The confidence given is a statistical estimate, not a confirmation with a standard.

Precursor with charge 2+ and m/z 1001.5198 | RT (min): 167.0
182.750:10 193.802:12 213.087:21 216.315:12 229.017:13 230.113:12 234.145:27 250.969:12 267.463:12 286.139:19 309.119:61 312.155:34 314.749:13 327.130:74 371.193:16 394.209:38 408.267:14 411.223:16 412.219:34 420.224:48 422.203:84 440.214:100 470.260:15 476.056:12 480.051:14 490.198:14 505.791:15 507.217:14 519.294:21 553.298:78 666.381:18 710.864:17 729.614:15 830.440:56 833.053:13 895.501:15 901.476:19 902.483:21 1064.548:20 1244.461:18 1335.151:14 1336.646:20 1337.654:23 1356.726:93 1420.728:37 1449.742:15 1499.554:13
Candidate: [Gln->pyro-Glu]-QGGTLLINSAYAPDVVWSK
Confidence: 99%
Modified residues: cyclisation to pyroglutamate on the N-terminus; Theoretical neutral mass: 2001.0207 Da; Precursor error: +2.1 ppm; Explained intensity: 61%; Backbone bonds with an ion: 10 of 18; Protein: Pyruvate flavodoxin/ferrodoxin oxidoreductase (nifJ, Q8KC02); Protein's organism: Chlorobaculum tepidum; Precursor neutral mass: 2001.025 Da
Matched peaks: [(213.09, "int. PD"), (234.15, "y2"), (309.12, "b4-H2O"), (312.16, "int. PDV"), (327.13, "b4"), (411.22, "int. PDVV"), (412.22, "a5"), (420.22, "y3"), (422.20, "b5-H2O"), (440.21, "b5"), (519.29, "y4"), (553.30, "b6"), (666.38, "b7"), (830.44, "y7"), (901.48, "y8"), (902.48, "y8 M+1"), (1064.55, "y9"), (1336.65, "y12"), (1337.65, "y12 M+1"), (1449.74, "y13")]

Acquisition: Organism of origin: Chlorobaculum tepidum TLS. Digestion protease: trypsin. Fragmentation was carried out by HCD.